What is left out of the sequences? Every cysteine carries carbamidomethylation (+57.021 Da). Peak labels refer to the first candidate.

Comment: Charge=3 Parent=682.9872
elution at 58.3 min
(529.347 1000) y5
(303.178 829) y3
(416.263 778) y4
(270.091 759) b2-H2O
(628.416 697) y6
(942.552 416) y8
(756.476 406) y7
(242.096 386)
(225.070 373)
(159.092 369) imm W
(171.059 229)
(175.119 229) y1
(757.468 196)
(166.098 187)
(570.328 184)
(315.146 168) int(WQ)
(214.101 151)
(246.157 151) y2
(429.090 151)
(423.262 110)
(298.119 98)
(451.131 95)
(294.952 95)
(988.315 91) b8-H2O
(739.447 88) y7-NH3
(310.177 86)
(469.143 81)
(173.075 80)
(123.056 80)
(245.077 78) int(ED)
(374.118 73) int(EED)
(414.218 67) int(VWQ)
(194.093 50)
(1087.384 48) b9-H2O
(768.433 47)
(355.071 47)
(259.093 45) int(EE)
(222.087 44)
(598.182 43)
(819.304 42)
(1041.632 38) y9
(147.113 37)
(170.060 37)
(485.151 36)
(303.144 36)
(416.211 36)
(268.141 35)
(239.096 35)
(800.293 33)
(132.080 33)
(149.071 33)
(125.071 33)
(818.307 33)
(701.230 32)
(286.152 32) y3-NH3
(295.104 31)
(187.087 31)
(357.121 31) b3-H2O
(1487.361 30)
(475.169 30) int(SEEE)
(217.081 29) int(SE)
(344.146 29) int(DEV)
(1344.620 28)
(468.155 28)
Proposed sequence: (ac)-MNSEEEDEVWQVIIGAR
Conf.: firm
Molecular formula: C87H135N23O32S
Theoretical neutral mass: 2045.9364 Da
Intensity explained: 65%
Bonds covered: 9 of 16
From protein: Diablo IAP-binding mitochondrial protein (DIABLO, Q9NR28)
Location: 124-140
Measured neutral mass: 2045.940 Da

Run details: The sample is from Homo sapiens. The proteins had been digested by trypsin. Acquired with HCD fragmentation.